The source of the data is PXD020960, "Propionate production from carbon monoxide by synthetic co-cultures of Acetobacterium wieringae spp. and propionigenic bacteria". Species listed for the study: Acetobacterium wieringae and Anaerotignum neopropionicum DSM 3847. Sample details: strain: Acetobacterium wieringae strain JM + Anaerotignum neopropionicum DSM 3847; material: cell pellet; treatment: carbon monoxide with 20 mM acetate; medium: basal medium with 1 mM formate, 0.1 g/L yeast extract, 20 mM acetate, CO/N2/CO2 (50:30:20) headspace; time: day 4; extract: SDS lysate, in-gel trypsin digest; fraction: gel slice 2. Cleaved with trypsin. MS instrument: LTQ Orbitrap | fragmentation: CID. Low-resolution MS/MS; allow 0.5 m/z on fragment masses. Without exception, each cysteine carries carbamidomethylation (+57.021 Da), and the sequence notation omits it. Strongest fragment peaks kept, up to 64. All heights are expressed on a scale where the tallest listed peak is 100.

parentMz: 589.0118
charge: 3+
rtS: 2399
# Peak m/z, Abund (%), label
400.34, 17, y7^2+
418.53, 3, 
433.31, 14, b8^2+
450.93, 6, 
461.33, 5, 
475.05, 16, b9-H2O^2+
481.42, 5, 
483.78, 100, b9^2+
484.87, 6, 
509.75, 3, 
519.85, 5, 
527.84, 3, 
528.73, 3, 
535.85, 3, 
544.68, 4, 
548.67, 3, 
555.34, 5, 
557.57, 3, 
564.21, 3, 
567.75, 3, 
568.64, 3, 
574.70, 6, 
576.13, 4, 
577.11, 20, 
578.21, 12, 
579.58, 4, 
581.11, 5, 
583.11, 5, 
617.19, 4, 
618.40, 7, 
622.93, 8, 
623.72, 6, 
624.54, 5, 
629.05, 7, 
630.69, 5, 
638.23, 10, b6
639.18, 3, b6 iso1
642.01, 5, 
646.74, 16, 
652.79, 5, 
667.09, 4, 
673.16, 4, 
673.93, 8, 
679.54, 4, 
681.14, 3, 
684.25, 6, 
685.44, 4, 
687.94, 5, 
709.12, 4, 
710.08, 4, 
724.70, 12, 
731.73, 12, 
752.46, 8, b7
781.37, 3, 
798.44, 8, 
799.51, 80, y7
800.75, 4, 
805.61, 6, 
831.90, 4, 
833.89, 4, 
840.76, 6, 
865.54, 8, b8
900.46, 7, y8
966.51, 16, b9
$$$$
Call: DGRPVINLTPTIDILK [0.90]
Modifications: none; Molecular formula: C79H137N21O24; Calculated monoisotopic mass: 1764.0145 Da; Mass error: -0.5 ppm; Bonds covered: 4 of 15; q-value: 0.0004; Source protein: Coenzyme A biosynthesis bifunctional protein CoaBC (coaBC, A0A5D0WHF3); Position in protein: 296-311; Organism: Acetobacterium wieringae; Neutral mass: 1764.014 Da; Stretches of unproven order: D1-I6, P10-K16